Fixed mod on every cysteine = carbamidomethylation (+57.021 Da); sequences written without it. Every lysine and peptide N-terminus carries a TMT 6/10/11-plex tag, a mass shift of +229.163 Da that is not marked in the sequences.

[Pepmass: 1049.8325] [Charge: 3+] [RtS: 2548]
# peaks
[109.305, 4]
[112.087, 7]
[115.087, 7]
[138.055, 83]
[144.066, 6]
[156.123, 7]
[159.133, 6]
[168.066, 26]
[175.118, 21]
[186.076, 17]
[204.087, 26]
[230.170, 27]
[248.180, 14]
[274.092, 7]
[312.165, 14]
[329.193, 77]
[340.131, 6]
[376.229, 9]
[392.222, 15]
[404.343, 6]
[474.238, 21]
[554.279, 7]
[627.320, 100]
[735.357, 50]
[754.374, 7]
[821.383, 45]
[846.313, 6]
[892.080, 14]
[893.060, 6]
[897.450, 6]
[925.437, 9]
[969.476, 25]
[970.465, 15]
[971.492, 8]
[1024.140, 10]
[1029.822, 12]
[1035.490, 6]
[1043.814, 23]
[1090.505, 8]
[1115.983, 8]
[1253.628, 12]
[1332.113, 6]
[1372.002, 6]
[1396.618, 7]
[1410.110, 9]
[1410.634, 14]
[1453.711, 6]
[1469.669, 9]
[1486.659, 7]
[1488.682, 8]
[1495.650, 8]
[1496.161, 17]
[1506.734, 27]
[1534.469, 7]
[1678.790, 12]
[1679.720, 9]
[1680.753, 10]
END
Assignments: y12++ (627.320); y3 (329.193); y14++ (735.357); y16++ (821.383); b9 (1506.734); whole tag (230.170); y9 (969.476); p-H2O+++ (1043.814); b2 (474.238); y1 (175.118); y3-NH3 (312.165); y12 (1253.628); b11 (1678.790); y10-H2O++ (554.279); imm. R-NH3 (112.087)
Candidate: EDSKETENDGDTDGARPQASQEPGR, probability 0.90
Mods: only the fixed ones; Calculated mass: 3146.4754 Da; Mass error: +0.1 ppm; Explained intensity: 50%; Cleavages seen: 7 of 24; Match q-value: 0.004

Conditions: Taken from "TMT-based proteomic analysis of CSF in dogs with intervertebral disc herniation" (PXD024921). Derived from Canis lupus familiaris. The study profiles cerebrospinal fluid proteins in dogs with intervertebral disc herniation and in healthy control dogs, to find disease-related proteins and pathways. Nine affected and six healthy dogs were labelled with TMT 10-plex across two multiplexed experiments, each including a pooled internal standard. Metabolomics was done separately. The proteins had been digested by trypsin. Instrument of acquisition: Q Exactive Plus.